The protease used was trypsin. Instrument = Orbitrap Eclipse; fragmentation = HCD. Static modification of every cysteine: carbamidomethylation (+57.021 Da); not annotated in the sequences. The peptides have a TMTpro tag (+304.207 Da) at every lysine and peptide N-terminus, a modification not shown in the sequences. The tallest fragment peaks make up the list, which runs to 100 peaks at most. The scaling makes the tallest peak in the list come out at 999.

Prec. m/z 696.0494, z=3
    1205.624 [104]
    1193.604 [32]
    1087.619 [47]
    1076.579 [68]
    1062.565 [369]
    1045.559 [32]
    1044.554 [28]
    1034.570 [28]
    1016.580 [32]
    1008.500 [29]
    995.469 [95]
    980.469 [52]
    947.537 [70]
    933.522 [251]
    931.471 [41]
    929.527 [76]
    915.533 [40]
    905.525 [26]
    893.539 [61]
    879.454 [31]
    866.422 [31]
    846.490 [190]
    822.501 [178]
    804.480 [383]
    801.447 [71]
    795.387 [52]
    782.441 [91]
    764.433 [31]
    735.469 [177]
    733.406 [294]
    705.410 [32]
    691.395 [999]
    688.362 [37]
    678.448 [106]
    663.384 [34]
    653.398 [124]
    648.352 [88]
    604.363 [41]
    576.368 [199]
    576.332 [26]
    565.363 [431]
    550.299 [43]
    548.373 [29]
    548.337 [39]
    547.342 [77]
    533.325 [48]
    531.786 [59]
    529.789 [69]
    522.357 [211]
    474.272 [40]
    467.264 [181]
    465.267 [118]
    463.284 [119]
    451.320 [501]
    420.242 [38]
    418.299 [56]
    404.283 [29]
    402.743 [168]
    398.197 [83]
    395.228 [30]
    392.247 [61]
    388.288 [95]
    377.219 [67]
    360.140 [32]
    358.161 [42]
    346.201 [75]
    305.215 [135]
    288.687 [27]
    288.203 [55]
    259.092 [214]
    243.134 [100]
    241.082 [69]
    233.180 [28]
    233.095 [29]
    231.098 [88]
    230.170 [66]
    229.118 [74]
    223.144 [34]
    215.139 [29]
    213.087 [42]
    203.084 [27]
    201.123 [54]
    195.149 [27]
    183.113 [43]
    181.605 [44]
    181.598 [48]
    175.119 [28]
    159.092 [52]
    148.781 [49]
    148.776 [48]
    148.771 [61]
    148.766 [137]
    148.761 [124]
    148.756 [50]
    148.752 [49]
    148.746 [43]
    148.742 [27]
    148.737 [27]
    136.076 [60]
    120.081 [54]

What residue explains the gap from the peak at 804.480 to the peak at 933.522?
The distance between the peaks is 129.042, which fits the residue mass of glutamate (E), 129.043.

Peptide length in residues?
The peptide is 14 residues long.

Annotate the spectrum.
451.320: y1 +K, 565.363: y2 +N, 678.448: y3 +L, 735.469: y4 +G, 822.501: y5 +S, 893.539: y6 +A, 392.247: b1 +S, 463.284: b2 +A, 576.368: b3 +I, 691.395: b4 +D, 804.480: b5 +L, 933.522: b6 +E, 1062.565: b7 +E, 1193.604: b8 +M, 548.337: y2-NH3, 1044.554: b7-H2O, 548.373: a3, 905.525: a6, 1034.570: a7, 201.123: internal ID-CO, 203.084: internal MA, 215.139: internal LE-CO, 229.118: internal ID, 231.098: internal EE-CO, 241.082: internal EE-H2O, 243.134: internal LE, 259.092: internal EE, 358.161: internal DLE, 305.215: whole tag, 1045.559: b7-H2O 13C

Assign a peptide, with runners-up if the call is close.
SAIDLEEMASGLNK, confident

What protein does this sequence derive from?
Signal recognition particle subunit SRP54 (Srp54, P14576), residues 58 to 71; it is shared, with other genes numbering 2.

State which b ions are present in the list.
b1, b2, b3, b4, b5, b6, b7 and b8.

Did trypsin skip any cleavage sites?
The peptide contains none.

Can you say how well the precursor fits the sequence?
Error -0.4 ppm vs. calculated m/z 696.0497.